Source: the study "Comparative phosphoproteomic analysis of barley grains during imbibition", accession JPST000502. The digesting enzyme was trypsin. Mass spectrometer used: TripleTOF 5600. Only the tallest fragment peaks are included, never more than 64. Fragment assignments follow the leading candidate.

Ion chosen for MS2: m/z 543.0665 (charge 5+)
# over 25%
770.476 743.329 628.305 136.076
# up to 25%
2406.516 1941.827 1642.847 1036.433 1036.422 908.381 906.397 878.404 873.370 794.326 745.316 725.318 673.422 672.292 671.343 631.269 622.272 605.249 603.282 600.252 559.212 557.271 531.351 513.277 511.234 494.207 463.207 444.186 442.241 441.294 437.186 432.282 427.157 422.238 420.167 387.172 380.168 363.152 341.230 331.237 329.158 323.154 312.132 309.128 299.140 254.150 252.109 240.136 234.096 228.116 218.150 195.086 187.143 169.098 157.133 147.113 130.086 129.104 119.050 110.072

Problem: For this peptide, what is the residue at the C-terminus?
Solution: That is lysine (K).

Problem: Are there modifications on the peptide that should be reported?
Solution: No, none.

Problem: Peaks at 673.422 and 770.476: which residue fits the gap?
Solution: Subtraction gives 97.054, which matches the residue mass of proline (P) (97.053).

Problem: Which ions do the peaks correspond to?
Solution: y1 +K 147.113; y2 +A 218.150; y3 +L 331.237; y4 +T 432.282; y5 +V 531.351; y7 +AA 673.422; y8 +P 770.476; y17 1642.847; b3 +AIR 341.230; b5 +GD 513.277; b6 +D 628.305; b7 +D 743.329; b8 +Y 906.397; b18 1941.827; y1-18 129.104; y1-17 130.086; b7-18 725.318; a2 157.133; a8 878.404; internal PA 169.098; internal GH 195.086; internal PAA 240.136; internal HN 252.109; internal GHN 309.128; internal RGD 329.158; internal HNQ 380.168; internal QGHN 437.186; internal IRGD 442.241; internal RGDD 444.186; immonium H 110.072; immonium Y 136.076

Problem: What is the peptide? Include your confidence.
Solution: AIRGDDDYYGGHGQGHNQPAAVTLAK
Conf.: very strong

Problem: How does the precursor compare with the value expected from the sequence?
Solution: We calculate m/z 543.0642, so the error is +4.2 ppm.

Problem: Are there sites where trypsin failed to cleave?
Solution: 1 found, after R3.

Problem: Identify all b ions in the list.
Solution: b3, b5, b6, b7, b8 and b18.